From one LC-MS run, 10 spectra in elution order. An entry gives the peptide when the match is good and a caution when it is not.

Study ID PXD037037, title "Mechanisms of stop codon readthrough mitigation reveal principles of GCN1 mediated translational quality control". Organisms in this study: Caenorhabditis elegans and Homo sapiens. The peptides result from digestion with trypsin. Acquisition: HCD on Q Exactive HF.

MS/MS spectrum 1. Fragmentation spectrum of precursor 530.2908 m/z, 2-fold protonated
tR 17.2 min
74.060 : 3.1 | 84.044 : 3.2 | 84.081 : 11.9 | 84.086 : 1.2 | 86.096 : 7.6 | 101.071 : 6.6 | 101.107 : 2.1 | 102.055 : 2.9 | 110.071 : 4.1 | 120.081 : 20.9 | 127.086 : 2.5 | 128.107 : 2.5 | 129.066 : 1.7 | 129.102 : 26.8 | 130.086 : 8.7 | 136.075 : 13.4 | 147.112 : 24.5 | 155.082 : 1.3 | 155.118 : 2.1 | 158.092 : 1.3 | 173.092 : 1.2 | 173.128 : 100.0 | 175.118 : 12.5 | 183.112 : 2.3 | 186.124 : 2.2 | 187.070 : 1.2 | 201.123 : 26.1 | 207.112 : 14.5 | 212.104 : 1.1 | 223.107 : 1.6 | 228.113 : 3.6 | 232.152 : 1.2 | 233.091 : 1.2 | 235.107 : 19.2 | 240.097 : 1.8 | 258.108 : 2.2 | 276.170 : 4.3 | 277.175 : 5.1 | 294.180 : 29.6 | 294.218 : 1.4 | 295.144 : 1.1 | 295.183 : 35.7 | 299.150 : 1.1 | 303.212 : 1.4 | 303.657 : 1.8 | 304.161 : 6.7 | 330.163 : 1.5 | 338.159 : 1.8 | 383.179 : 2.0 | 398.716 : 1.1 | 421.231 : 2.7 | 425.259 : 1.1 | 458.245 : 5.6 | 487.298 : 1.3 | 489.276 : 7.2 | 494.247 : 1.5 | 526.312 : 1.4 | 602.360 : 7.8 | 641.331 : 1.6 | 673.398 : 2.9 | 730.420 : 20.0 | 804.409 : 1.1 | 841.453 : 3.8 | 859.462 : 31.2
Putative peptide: TVEGALK[Carbamidomethyl]ER
Match probability: 75%
Runners-up: another sequence or form, 25%
Explained peaks: a1 74.060; Imm-E-H2O 84.044; Imm-L/I 86.096; int(GA-CO) 101.071; Imm-E 102.055; int(GA) 129.066; y1-NH3 158.092; a2 173.128; y1 175.118; b2-H2O 183.112; int(EG) 187.070; b2 201.123; int(EGA-H2O) 240.097; int(EGA) 258.108; y2 304.161; b3 330.163; y7-H2O^2 421.231; y3 489.276; y4 602.360; y5 673.398; y6 730.420; y7-H2O 841.453; y7 859.462

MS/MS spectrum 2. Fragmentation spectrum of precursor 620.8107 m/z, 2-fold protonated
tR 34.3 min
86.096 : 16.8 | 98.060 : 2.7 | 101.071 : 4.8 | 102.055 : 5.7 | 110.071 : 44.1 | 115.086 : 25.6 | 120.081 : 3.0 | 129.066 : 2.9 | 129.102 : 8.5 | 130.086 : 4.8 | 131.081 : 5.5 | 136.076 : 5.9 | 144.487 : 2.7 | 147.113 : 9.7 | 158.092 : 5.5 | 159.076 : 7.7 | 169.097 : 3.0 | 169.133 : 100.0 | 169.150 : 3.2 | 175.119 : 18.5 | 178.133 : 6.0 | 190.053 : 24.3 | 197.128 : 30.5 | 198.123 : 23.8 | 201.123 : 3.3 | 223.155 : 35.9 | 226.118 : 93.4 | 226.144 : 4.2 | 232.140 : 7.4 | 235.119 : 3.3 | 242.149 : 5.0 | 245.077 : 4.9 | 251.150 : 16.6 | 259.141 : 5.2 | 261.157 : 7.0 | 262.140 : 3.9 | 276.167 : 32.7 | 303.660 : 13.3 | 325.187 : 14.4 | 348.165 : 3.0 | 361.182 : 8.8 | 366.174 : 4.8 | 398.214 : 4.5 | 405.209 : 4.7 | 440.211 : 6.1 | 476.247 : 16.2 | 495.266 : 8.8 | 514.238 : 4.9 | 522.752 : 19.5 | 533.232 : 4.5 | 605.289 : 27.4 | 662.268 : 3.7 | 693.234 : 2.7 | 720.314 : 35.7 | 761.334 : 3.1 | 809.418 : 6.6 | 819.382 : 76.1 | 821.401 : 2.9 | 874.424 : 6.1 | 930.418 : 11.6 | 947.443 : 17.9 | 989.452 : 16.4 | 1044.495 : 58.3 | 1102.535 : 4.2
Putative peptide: PVPQVDEAETR
Match probability: 99%
Explained peaks: Imm-Q 101.071; Imm-E 102.055; y1-NH3 158.092; a2 169.133; y1 175.119; b2 197.128; int(PQ-CO) 198.123; int(PQ) 226.118; int(DE) 245.077; y2-NH3 259.141; y2 276.167; int(VPQ) 325.187; y3 405.209; int(PQVD) 440.211; y4 476.247; y9-NH3^2 514.238; y9^2 522.752; y5 605.289; y6 720.314; y7 819.382; y8-NH3 930.418; y8 947.443; y9 1044.495

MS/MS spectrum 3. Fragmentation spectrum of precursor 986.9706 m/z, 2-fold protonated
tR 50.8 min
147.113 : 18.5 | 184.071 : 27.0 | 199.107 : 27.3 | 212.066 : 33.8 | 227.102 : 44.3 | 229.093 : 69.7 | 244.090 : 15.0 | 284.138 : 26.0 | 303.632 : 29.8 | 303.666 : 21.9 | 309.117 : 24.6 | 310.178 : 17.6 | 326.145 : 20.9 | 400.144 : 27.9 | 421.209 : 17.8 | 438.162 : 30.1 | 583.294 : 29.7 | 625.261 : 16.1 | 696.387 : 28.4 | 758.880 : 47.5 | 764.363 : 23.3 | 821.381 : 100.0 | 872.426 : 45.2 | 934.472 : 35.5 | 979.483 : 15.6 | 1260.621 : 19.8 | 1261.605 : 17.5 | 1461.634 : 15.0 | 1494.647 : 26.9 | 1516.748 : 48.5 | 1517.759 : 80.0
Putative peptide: NNPEPWNRLSPNDQYK at M+1
Match probability: 90%
Explained peaks: y1 147.113; b2-NH3 212.066; b2 229.093; b3-NH3 309.117; y2 310.178; b3 326.145; y3-NH3 421.209; b4-NH3 438.162; y6 764.363; y14^2 872.426; y12 1517.759

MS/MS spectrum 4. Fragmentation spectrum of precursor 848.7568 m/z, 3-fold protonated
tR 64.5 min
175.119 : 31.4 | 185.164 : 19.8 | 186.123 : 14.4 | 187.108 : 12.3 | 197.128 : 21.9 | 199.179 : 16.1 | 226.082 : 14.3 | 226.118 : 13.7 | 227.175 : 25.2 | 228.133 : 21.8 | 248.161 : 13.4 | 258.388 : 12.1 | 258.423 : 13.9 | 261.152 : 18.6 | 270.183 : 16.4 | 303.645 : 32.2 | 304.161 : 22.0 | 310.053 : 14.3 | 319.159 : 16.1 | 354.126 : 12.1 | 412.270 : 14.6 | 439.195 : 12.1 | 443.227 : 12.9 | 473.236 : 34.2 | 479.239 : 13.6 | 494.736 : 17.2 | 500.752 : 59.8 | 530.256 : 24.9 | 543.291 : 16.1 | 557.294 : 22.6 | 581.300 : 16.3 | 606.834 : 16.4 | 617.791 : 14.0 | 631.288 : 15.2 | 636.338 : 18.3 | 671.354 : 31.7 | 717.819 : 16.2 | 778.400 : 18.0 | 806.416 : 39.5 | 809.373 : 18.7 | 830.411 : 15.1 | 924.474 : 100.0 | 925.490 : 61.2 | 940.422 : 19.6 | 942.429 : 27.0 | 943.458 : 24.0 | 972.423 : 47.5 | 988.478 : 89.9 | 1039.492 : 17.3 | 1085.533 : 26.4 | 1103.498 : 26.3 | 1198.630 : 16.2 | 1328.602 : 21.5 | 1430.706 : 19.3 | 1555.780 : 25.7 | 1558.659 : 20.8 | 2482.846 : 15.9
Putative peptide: RQYGTISHGIVEVDPM[Oxidation]LTPEER at M+1
Match probability: 99%
Explained peaks: y1 175.119; int(GIV) 270.183; y2 304.161; y8^2 494.736; b9^2 500.752; y4 530.256; b10^2 557.294; b11^2 606.834; b12^2 671.354; b14^2 778.400; b7 806.416; y8-CH4SO 924.474; b8 943.458; y8 988.478; y9 1103.498; y12 1430.706; b14 1555.780

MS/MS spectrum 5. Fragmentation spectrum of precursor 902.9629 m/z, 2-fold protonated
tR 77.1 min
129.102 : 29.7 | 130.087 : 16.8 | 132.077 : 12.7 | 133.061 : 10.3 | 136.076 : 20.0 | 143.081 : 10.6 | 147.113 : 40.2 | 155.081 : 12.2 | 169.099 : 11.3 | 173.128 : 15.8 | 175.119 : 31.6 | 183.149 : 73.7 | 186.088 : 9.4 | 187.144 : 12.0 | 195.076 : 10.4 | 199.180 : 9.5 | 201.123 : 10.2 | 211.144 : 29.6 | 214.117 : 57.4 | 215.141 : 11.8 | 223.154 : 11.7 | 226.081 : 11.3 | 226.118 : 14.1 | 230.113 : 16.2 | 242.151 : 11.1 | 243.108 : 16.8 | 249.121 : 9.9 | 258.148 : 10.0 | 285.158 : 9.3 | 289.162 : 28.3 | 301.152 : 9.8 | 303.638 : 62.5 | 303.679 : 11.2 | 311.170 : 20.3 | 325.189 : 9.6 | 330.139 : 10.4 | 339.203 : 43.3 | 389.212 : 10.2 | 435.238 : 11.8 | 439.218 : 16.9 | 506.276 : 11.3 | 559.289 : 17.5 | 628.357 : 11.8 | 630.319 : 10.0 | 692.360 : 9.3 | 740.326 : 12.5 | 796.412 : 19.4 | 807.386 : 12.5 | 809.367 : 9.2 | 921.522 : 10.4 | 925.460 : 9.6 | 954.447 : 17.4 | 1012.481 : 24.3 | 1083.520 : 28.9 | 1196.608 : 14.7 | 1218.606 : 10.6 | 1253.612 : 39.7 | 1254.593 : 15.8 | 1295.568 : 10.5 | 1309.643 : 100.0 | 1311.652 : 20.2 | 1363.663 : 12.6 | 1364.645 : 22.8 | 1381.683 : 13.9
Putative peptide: VNPIQGLASK[Carbamidomethyl]WDYEK
Match probability: 75%
Runners-up: another sequence or form, 25%
Explained peaks: y1-H2O 129.102; y1-NH3 130.087; Imm-Y 136.076; y1 147.113; b2 214.117; int(GLA) 242.151; y2-H2O 258.148; b3 311.170; int(NPI) 325.189; int(PIQ) 339.203; y3 439.218; y5 740.326; y13^2 796.412; y6 925.460; y7 1012.481; y8 1083.520; y9 1196.608; y10 1253.612; y11-H2O 1363.663; y11-NH3 1364.645; y11 1381.683

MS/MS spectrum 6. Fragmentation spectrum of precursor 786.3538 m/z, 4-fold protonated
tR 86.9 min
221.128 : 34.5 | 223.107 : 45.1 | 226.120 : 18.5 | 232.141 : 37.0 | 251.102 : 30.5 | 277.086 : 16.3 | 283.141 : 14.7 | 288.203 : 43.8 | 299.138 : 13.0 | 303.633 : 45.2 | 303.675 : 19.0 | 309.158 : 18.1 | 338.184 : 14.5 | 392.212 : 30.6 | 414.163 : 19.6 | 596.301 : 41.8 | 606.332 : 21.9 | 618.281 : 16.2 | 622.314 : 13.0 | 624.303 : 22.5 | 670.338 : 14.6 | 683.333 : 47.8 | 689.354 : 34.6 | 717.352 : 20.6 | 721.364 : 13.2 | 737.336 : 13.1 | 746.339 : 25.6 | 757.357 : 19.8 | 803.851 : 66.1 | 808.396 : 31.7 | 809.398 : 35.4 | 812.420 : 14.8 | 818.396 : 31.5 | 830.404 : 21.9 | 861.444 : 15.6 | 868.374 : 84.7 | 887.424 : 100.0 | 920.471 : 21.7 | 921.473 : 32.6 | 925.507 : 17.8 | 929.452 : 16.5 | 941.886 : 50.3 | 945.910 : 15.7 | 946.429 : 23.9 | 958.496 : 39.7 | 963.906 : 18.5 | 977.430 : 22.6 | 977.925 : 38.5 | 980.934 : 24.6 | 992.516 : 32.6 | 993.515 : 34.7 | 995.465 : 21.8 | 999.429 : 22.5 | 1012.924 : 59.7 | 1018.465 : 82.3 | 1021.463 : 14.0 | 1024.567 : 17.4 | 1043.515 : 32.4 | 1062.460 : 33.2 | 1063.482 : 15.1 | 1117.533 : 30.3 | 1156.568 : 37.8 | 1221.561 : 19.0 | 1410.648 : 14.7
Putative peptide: RRAEEDLTFEEDDEM[Oxidation]AAVMGFSGFGSTK at M+1
Match probability: 90%
Explained peaks: y4 392.212; y6 596.301; b10^2 624.303; y7 683.333; b12-H2O^2 737.336; b12^2 746.339; b6 757.357; b13^2 803.851; y8 830.404; b14^2 868.374; y9 887.424; b15^2 941.886; b17^2 1012.924; y10 1018.465; b18^2 1062.460; y11 1117.533

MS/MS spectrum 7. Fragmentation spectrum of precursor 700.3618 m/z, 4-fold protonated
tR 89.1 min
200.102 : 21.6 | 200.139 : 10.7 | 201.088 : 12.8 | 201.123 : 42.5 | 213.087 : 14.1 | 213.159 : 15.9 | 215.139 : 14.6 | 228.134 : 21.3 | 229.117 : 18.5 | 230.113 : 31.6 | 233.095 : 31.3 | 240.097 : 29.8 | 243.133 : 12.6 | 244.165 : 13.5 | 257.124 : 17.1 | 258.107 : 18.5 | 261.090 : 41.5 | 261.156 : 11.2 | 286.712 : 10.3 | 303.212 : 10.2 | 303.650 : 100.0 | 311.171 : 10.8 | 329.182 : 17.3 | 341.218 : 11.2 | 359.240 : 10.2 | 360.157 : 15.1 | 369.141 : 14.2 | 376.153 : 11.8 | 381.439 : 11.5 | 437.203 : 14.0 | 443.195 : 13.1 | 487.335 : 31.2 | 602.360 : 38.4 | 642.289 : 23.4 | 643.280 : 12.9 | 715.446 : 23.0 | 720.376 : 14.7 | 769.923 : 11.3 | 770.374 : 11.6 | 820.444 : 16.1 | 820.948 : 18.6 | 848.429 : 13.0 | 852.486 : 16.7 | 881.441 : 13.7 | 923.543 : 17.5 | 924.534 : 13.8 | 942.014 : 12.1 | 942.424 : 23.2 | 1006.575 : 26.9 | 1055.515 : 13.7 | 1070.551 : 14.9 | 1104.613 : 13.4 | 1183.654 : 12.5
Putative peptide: EMVTQAQQEITVQQLM[Oxidation]AHLDAIRK at M+1
Match probability: 85%
Runners-up: another sequence or form, 15%
Explained peaks: y3-NH3^2 200.139; a2 233.095; b2 261.090; y2 303.212; int(VTQ-H2O) 311.171; int(VTQ) 329.182; b3 360.157; b4-H2O 443.195; y4 487.335; y5 602.360; b6-H2O 642.289; b6-NH3 643.280; y6 715.446; y13^2 769.923; y14^2 820.444; y14^2+i 820.948; y8 923.543; y9-CH4SO 1006.575; y10 1183.654

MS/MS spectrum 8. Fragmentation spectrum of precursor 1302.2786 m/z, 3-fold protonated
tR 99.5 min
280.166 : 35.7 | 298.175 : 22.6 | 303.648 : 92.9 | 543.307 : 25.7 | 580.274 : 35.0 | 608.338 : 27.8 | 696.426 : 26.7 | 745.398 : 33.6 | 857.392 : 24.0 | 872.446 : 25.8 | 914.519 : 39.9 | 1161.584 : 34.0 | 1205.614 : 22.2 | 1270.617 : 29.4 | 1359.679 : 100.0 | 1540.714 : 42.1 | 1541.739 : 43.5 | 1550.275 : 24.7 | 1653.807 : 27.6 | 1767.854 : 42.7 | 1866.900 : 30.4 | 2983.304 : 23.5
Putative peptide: SPLPPEEEAKDEEEDQTLVNLDTYTSDLHFQVSK at M+1
Match probability: 55%
Runners-up: another sequence or form, 45%
Explained peaks: b3-H2O 280.166; b3 298.175; y5 608.338; y6 745.398; y10 1161.584; y13 1540.714; y14 1653.807; y15 1767.854; y16 1866.900

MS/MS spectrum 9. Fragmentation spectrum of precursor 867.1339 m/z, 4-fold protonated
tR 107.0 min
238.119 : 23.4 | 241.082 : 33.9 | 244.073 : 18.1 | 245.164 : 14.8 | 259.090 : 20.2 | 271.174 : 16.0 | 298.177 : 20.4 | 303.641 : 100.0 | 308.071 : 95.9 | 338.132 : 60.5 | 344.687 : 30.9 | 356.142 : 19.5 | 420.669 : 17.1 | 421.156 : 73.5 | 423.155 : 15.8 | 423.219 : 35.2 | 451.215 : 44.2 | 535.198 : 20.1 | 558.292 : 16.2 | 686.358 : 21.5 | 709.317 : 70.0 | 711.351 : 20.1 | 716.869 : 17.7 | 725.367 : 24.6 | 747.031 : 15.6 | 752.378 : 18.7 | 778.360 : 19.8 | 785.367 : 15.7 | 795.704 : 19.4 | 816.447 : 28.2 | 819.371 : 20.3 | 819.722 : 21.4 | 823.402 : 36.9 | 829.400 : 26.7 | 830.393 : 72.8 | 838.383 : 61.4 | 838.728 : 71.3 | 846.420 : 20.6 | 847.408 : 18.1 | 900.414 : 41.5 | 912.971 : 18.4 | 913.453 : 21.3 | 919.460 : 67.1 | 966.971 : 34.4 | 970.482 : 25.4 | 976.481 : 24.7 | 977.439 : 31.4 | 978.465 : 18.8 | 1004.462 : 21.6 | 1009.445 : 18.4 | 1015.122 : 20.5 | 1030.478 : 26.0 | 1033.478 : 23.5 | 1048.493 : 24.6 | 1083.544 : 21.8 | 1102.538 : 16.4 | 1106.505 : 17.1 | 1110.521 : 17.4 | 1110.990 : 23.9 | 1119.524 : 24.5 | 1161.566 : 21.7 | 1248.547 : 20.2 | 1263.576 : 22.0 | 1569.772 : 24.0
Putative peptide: M[Oxidation]C[Carbamidomethyl]INTEWGAFGDDGSLEDIRTEFDREIDR at M+2
Match probability: 90%
Explained peaks: b2-CH4SO 244.073; b2 308.071; y5^2 344.687; b3 421.156; b4 535.198; y11-NH3^2 716.869; y11^2 725.367; y20^3 795.704; y21^3 819.371; y22^3 838.383; y13^2 847.408; y23^3 900.414; y16-H2O^2 966.971; y26^3 1015.122; y17^2 1033.478; y19-H2O^2 1110.521; y19-NH3^2 1110.990; y19^2 1119.524; y22-NH3^2 1248.547

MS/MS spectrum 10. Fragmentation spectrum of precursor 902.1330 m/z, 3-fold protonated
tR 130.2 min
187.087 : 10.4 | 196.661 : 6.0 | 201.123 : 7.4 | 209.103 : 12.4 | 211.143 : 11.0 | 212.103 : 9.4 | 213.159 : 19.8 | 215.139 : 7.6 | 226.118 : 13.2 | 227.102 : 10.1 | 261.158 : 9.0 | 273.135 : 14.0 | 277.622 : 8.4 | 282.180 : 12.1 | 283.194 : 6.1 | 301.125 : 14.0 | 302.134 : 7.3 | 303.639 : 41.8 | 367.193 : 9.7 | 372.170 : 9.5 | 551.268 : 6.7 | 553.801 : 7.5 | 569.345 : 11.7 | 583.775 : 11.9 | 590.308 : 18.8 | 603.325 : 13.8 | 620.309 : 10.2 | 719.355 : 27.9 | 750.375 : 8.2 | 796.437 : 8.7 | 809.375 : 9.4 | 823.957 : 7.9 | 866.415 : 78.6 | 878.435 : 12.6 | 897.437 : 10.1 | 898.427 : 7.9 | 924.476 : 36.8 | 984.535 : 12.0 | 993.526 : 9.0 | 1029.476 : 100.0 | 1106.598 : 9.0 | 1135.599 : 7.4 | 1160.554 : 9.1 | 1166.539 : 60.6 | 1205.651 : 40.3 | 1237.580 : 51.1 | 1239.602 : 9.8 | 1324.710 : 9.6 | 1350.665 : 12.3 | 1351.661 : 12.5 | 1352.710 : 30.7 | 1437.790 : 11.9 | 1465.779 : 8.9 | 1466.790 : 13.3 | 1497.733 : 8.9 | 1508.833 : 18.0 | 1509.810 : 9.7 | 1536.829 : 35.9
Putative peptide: VLEARPEEPIAFLAHYFENMGLR at M+2
Match probability: 99%
Explained peaks: int(AH) 209.103; int(PI) 211.143; b2 213.159; int(PE) 227.102; int(FL) 261.158; int(PIA) 282.180; b5 569.345; y9^2 583.775; y5 590.308; b11^2 603.325; y6 719.355; y7 866.415; b8 924.476; y8 1029.476; y9 1166.539; b11 1205.651; y10 1237.580; y11 1350.665; y11+i 1351.661; b12 1352.710; b13 1465.779; b13+i 1466.790; y12 1497.733; b14 1536.829